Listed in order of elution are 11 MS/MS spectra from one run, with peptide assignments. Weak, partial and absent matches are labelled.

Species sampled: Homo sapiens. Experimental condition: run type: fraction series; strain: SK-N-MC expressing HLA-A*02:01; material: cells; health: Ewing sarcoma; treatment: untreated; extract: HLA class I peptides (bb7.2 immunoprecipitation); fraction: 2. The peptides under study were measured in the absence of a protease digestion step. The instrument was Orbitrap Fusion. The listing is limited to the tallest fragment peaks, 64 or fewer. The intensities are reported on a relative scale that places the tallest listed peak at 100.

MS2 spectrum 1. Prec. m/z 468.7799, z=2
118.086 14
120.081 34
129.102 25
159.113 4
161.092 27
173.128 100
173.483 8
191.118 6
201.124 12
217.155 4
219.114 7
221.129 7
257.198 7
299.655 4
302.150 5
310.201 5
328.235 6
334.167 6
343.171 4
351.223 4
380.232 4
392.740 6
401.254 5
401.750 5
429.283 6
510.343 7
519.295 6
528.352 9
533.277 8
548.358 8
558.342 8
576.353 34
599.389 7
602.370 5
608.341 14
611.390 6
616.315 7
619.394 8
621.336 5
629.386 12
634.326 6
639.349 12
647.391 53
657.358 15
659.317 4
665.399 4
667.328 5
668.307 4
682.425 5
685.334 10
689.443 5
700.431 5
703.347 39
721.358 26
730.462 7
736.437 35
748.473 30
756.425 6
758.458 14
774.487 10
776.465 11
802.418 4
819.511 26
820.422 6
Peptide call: SLKKATFAA
Match confidence: very high, 99%
Mods: none
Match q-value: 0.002
Order taken from the database: S1-L2, K4-A5, T6-F7
Annotation: a2+ at 173.128, y7+ at 736.437, Imm-F at 120.081, a7+ at 748.473, y2+ at 161.092, b7-H2O+ at 758.458, y6+ at 608.341, b2+ at 201.124, b7+ at 776.465, b5+ at 528.352, b5-H2O+ at 510.343, int(KKAT) at 429.283, b6-H2O+ at 611.390, int(KKA) at 328.235

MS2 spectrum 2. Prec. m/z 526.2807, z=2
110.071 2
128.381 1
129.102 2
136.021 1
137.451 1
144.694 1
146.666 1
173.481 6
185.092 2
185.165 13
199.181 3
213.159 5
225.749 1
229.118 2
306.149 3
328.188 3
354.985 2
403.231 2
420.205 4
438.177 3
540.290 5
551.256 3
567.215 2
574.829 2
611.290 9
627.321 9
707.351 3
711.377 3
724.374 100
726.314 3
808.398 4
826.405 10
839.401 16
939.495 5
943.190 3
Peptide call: VLDPSHRDI
Match confidence: very high, 99%
Mods: none
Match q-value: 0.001
Order taken from the database: V1-L2, R7-I9
Annotation: y6+ at 724.374, y7+ at 839.401, a2+ at 185.165, y5+ at 627.321, y4+ at 540.290, b2+ at 213.159, y7++ at 420.205, y6-NH3+ at 707.351, b3+ at 328.188, int(PS) at 185.092, y3+ at 403.231, Imm-H at 110.071, y2-H2O+ at 229.118

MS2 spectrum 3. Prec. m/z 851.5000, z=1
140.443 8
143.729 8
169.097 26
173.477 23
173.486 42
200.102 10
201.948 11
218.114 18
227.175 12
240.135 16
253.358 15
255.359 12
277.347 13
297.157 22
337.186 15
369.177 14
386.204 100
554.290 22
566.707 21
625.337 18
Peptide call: LLAPAPAQA
Match confidence: very high, 98%
Mods: none
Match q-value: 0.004
Order taken from the database: P4-A5, P6-A7, Q8-A9
Annotation: y4+ at 386.204, int(AP) at 169.097, int(PAQ) at 297.157, y6+ at 554.290, y2+ at 218.114, int(APA) at 240.135, int(APAP) at 337.186, y4-NH3+ at 369.177, b2+ at 227.175, y2-H2O+ at 200.102

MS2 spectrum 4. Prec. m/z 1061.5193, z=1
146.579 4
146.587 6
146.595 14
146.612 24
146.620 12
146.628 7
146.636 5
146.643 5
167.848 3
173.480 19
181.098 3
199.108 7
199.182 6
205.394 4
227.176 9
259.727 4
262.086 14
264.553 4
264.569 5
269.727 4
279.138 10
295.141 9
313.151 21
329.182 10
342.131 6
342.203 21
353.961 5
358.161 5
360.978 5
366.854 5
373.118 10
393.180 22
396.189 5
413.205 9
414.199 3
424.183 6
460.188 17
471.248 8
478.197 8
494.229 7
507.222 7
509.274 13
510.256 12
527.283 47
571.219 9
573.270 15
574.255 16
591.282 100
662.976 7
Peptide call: LLDEPTNM(ox)L
Match confidence: very high, 99%
Mods: oxidation on M8
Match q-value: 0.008
Order taken from the database: M8-L9
Annotation: y5+ at 591.282, y5-CH4SO+ at 527.283, y3+ at 393.180, b3+ at 342.203, int(PTN) at 313.151, int(PTNM(ox)) at 460.188, y5-NH3+ at 574.255, y5-H2O+ at 573.270, y3-CH4SO+ at 329.182, y2+ at 279.138, b2+ at 227.176, int(PTN-H2O) at 295.141, b4+ at 471.248, y4+ at 494.229, a2+ at 199.182, int(DEP) at 342.131, int(LDE) at 358.161

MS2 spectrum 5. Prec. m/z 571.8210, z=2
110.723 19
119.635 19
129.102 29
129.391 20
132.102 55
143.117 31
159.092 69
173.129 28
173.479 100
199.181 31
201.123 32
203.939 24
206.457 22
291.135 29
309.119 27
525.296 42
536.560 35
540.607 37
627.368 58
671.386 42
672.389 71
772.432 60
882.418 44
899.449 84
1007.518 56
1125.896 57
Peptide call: not identified

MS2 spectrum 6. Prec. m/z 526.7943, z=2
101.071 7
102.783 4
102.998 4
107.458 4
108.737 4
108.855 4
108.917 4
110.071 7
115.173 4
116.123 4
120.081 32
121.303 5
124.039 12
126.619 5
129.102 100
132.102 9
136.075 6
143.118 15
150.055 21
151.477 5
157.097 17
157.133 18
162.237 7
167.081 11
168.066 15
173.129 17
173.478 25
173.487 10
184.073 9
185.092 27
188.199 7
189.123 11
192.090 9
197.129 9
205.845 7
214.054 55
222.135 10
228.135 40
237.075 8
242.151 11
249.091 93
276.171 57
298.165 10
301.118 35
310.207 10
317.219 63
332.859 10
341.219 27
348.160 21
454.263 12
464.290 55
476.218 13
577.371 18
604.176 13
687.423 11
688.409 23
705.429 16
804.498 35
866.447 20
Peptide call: TM(ox)VQIFKGL
Match confidence: very high, 99%
Mods: oxidation on M2
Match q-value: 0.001
Order taken from the database: T1-M2
Annotation: b2+ at 249.091, y3+ at 317.219, y4+ at 464.290, y7+ at 804.498, Imm-F at 120.081, int(VQI) at 341.219, b2-CH4SO+ at 185.092, y6-NH3+ at 688.409, b3+ at 348.160, y5+ at 577.371, y6+ at 705.429, b4+ at 476.218, y2+ at 189.123, y1+ at 132.102, Imm-Q at 101.071

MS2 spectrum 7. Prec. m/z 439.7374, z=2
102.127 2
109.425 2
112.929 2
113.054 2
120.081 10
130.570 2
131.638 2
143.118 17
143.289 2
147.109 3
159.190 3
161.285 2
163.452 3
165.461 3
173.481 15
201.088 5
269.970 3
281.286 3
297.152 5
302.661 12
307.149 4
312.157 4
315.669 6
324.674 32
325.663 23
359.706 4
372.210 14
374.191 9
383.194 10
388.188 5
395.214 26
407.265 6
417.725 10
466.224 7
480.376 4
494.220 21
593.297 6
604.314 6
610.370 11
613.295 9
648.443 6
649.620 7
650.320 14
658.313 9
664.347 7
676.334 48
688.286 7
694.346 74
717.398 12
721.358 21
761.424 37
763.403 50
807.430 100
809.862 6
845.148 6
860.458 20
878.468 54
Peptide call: none found

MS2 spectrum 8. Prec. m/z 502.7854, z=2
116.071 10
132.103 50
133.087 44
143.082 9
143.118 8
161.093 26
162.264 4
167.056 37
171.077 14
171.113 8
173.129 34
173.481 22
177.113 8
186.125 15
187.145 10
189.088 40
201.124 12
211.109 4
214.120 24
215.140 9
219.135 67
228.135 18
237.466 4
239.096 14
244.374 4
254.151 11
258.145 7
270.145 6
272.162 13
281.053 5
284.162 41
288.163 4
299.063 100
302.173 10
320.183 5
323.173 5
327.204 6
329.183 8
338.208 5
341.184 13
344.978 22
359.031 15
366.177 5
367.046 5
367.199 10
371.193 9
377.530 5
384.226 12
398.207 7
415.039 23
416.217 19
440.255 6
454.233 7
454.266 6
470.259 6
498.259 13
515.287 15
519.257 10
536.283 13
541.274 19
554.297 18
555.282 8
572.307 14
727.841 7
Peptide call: STINVGLTSI
Match confidence: very high, 99%
Mods: none
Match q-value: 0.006
Order taken from the database: S1-T2
Annotation: y2+ at 219.135, y1+ at 132.103, b3-H2O+ at 284.162, b2+ at 189.088, a2+ at 161.093, b4+ at 416.217, b6-H2O+ at 554.297, b5+ at 515.287, b2-H2O+ at 171.077, b6+ at 572.307, int(GLT) at 272.162, b5-NH3+ at 498.259, y2-H2O+ at 201.124, int(INVG) at 384.226, int(GLT-H2O) at 254.151, b3+ at 302.173, int(TIN) at 329.183, b6-NH3+ at 555.282, b4-H2O+ at 398.207, int(INV) at 327.204, y3+ at 320.183

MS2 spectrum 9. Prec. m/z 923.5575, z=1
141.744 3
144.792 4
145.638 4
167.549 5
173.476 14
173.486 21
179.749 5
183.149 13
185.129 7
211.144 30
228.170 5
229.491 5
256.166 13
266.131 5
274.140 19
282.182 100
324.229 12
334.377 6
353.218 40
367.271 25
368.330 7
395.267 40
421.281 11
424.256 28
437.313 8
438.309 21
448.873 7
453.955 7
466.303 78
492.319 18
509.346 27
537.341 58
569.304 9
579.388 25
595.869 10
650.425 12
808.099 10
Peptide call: ALAPLAIPSA
Match confidence: very high, 98%
Mods: none
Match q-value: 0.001
Order taken from the database: A1-L2, P8-A10
Annotation: int(LAP) at 282.182, b5+ at 466.303, b6+ at 537.341, int(LAPL) at 395.267, b4+ at 353.218, a6+ at 509.346, a5+ at 438.309, y3+ at 274.140, int(PLAIP) at 492.319, b3+ at 256.166, b7+ at 650.425, b2+ at 185.129, a3+ at 228.170

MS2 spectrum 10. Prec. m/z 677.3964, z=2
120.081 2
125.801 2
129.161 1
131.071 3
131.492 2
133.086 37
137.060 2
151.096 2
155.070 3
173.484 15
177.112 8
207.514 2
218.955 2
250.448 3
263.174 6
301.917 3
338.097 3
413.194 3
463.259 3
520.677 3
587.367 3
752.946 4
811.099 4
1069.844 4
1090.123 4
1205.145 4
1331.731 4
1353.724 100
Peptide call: no reliable match

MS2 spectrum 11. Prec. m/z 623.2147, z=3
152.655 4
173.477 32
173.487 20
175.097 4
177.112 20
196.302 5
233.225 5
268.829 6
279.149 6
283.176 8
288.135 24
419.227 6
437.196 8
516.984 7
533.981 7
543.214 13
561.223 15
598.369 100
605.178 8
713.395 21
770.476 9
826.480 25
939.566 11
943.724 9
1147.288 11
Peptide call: unassigned